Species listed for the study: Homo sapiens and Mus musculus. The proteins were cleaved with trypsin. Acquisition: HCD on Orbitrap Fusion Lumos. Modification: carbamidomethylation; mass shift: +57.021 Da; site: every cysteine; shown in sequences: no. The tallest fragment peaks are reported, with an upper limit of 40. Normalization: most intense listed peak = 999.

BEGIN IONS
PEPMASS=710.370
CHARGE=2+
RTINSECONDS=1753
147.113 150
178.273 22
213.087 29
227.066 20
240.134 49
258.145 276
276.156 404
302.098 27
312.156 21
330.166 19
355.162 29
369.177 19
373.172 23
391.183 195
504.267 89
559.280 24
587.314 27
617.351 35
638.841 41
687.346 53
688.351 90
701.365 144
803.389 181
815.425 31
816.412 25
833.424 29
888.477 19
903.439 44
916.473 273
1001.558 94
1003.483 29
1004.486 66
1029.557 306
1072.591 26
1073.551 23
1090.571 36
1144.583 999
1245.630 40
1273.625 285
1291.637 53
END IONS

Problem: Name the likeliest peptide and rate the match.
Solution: [Acetyl]-TSVTRSEIIDEK
Estimated confidence: 99%

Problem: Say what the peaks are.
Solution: 1144.583 -> b10 | 276.156 -> y2 | 1029.557 -> b9 | 1273.625 -> b11 | 258.145 -> y2-H2O | 916.473 -> b8 | 391.183 -> y3 | 803.389 -> b7 | 147.113 -> y1 | 701.365 -> parent-H2O^2+ | 1001.558 -> a9 | 504.267 -> y4 | 638.841 -> y11^2+ | 1245.630 -> a11 | 1090.571 -> y9 | 617.351 -> y5 | 213.087 -> b2-H2O | 833.424 -> y7 | 587.314 -> b5 | 1073.551 -> y9-NH3 | 373.172 -> y3-H2O | 312.156 -> b3-H2O | 330.166 -> b3 | 888.477 -> a8